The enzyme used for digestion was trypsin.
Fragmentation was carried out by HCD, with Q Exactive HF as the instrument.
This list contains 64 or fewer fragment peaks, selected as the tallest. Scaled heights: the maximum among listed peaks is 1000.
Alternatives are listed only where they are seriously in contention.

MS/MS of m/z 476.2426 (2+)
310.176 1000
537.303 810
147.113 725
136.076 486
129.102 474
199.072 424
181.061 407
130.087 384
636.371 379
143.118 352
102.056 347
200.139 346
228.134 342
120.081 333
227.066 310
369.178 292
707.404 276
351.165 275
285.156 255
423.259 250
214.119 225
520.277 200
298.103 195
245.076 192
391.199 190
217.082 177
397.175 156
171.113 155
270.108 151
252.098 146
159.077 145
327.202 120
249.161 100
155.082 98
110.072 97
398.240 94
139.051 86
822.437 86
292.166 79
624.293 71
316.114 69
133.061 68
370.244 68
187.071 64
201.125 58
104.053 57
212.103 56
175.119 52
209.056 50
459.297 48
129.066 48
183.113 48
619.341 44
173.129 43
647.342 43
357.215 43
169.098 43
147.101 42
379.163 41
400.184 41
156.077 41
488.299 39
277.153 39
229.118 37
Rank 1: EDAVNLYK
How sure: 99%
Elemental formula: C42H66N10O15
Backbone bonds with an ion: 7 of 7
Order not fixed by the main ion series: none
Peaks accounted for: [(147.113, "y1"), (310.176, "y2"), (423.259, "y3"), (537.303, "y4"), (636.371, "y5"), (707.404, "y6"), (822.437, "y7"), (245.076, "b2"), (316.114, "b3"), (129.102, "y1-H2O"), (130.087, "y1-NH3"), (292.166, "y2-H2O"), (520.277, "y4-NH3"), (619.341, "y5-NH3"), (227.066, "b2-H2O"), (298.103, "b3-H2O"), (397.175, "b4-H2O"), (624.293, "b6-H2O"), (102.056, "a1"), (217.082, "a2"), (143.118, "int. AV-CO"), (159.077, "int. DA-CO"), (171.113, "int. AV"), (187.071, "int. DA"), (200.139, "int. NL-CO"), (214.119, "int. VN"), (228.134, "int. NL"), (249.161, "int. LY-CO"), (277.153, "int. LY"), (285.156, "int. AVN"), (327.202, "int. VNL"), (391.199, "int. NLY"), (398.240, "int. AVNL"), (400.184, "int. DAVN"), (136.076, "immonium Y")]